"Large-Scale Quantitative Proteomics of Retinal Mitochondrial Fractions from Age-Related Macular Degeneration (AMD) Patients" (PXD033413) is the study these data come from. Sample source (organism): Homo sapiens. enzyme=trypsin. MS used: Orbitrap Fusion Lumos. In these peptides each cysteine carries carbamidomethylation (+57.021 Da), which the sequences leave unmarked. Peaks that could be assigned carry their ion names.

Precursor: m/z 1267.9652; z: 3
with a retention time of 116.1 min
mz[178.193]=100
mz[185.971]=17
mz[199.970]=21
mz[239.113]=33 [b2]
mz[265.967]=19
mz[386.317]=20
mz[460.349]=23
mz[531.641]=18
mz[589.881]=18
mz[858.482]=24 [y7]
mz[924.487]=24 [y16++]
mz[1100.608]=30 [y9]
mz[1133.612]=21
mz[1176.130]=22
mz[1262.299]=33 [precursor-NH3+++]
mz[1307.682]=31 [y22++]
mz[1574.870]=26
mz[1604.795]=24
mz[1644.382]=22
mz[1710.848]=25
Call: HTLDQYVESDYTLLYLHHGLTSDNKPSLSWLR - 0.60